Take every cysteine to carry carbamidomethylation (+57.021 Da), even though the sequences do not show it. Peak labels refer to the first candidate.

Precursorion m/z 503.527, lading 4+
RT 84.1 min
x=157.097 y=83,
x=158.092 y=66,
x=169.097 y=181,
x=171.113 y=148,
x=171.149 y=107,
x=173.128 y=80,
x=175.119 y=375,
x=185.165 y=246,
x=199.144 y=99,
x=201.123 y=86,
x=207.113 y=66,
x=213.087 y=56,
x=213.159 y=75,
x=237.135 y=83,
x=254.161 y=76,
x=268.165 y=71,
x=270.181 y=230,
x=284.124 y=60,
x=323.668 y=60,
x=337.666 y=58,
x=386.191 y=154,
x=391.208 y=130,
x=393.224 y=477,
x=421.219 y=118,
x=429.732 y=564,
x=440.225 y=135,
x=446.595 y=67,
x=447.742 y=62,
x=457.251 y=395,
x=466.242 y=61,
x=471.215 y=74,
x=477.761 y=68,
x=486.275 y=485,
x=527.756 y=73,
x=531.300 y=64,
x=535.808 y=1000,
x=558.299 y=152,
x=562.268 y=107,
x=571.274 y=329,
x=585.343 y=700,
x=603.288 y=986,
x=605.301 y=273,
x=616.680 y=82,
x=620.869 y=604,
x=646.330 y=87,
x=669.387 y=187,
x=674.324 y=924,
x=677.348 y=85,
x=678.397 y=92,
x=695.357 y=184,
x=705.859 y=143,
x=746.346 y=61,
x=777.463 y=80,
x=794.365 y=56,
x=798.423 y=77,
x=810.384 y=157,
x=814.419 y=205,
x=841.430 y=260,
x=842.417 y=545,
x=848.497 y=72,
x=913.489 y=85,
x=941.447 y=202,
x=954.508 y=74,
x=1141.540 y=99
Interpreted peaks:
- y1-NH3+, 158.092
- AP internal, 169.097
- AV internal, 171.113
- VV-CO internal, 171.149
- y1+, 175.119
- VL-CO internal, 185.165
- VV internal, 199.144
- a2+, 207.113
- PD internal, 213.087
- VL internal, 213.159
- RP internal, 254.161
- PAV internal, 268.165
- AVV internal, 270.181
- PDA internal, 284.124
- b6++, 337.666
- b7++, 386.191
- b3+, 391.208
- y3+, 393.224
- y7-NH3++, 421.219
- y7++, 429.732
- ARPD internal, 440.225
- y12+++, 446.595
- PRPD internal, 466.242
- y8-NH3++, 477.761
- y8++, 486.275
- y9++, 535.808
- y10++, 585.343
- b5+, 603.288
- y5+, 605.301
- y17+++, 616.680
- a6+, 646.330
- y12++, 669.387
- b6+, 674.324
- a8+, 814.419
- y7-NH3+, 841.430
- b8+, 842.417
- y8-NH3+, 954.508
Putative peptide: YARPDAPAVVLPRPDAFR
Confidence: 0.99
Chemical formula: C92H143N27O24
Backbone bonds with an ion: 12 of 17
Protein: Phytase-like domain-containing protein (SPO0125, Q5LWS5)
Residues: 128-145
Order not fixed by the main ion series: A2-R3, P4-D5, P12-R13, P14-D15, A16-F17

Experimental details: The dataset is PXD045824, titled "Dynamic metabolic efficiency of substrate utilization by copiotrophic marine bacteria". Species in the dataset: Alteromonas macleodii and Ruegeria pomeroyi DSS-3. Recorded for this sample: strain: DSS-3; material: cells; medium: glucose + acetate. Proteins were cut into peptides with trypsin. MS instrument: Orbitrap Fusion.